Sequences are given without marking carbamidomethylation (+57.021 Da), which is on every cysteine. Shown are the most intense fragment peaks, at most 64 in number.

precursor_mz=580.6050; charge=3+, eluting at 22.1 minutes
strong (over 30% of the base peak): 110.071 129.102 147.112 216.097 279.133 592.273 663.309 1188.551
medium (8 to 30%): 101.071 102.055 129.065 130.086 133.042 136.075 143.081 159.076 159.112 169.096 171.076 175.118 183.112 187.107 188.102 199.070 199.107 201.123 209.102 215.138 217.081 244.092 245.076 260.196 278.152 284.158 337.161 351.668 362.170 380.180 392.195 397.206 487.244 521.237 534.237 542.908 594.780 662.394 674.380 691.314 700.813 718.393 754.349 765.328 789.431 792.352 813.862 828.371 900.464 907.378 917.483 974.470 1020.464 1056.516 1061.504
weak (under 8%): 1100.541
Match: NTQAHPAIDEAAENMK [high]
Formula: C71H114N22O27S
Error: -0.7 ppm
Intensity explained: 45%
Cleavages seen: 11 of 15
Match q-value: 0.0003
Neutral mass: 1738.793 Da
Ion assignments: 110.071 H immonium; 592.273 y5; 663.309 y6; 1188.551 y11; 216.097 b2; 129.102 y1-H2O; 147.112 y1; 102.055 E immonium; 907.378 y8; 188.102 a2; 392.195 y3; 101.071 Q immonium; 792.352 y7; 130.086 y1-NH3; 1020.464 y9; 199.070 b2-NH3; 521.237 y4; 337.161 internal-QAH; 278.152 y2; 594.780 y11++; 534.237 b5-H2O; 351.668 b7-H2O++; 754.349 y14-NH3++; 397.206 internal-PAID

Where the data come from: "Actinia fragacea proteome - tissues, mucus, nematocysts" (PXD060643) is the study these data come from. Source species: Actinia fragacea. The sample: extract: SDT buffer protein extract, trypsin digest. The sample was digested using trypsin. The mass spectrometer used for acquisition was Q Exactive HF.